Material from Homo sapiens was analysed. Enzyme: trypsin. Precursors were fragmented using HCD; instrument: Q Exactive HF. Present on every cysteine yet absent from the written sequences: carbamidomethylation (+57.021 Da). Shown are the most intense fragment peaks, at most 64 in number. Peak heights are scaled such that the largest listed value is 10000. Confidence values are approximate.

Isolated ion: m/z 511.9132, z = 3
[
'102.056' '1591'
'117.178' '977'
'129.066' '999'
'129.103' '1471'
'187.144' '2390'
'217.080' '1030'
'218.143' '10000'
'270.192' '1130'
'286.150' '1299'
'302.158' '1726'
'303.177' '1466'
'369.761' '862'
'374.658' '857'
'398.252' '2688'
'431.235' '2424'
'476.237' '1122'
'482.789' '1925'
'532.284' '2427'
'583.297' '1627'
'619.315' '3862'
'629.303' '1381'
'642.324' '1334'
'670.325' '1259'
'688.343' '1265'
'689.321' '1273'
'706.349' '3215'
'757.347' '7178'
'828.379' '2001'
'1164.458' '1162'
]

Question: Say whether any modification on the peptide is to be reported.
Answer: No, none.

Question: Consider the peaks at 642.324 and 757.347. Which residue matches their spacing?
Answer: A gap of 115.023 fits aspartate (D), residue mass 115.027.

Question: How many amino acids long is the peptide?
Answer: Peptide length = 13 residues.

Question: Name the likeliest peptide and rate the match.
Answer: RLQDEDASSTQQR [high, 99%]

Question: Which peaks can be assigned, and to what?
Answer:
mz,ion
102.056,imm E
270.192,b(2)
286.150,y(2)-NH3
303.177,y(2)
398.252,b(3)
431.235,y(3)
532.284,y(4)
619.315,y(5)
642.324,b(5)
688.343,y(6)-H2O
689.321,y(12)++
706.349,y(6)
757.347,b(6)
828.379,b(7)